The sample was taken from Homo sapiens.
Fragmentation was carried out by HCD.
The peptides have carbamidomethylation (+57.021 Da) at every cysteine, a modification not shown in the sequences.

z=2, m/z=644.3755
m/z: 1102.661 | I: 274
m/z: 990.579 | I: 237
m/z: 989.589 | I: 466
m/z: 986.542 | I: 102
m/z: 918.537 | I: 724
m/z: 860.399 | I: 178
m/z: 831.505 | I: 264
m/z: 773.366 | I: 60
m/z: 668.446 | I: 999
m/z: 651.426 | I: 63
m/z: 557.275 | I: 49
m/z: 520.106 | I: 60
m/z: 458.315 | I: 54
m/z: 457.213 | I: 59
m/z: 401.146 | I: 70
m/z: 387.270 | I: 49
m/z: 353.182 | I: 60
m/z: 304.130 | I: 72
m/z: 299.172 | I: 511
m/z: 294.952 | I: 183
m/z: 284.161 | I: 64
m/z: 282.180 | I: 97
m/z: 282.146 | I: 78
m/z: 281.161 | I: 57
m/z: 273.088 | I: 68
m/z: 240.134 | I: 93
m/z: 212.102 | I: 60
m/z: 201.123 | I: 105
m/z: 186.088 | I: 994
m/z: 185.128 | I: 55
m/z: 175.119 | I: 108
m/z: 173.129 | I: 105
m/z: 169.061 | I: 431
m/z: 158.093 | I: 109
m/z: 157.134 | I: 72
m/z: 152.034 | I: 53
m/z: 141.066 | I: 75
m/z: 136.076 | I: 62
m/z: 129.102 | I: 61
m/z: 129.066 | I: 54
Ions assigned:
mz,ion
175.119,y1 +R
387.270,y3 +LV
458.315,y4 +A
668.446,y6 +PL
831.505,y7 +Y
918.537,y8 +S
989.589,y9 +A
1102.661,y10 +I
186.088,b2 +GQ
299.172,b3 +I
651.426,y6-NH3
169.061,b2-NH3
281.161,b3-H2O
282.146,b3-NH3
353.182,b4-NH3
158.093,a2
157.134,internal IA-CO
185.128,internal IA
282.180,internal PLA
136.076,imm(Y)
Proposed peptide: GQIASYPLALVR
Match confidence: 50%
Close rivals: GQLASYPLALVR - 50%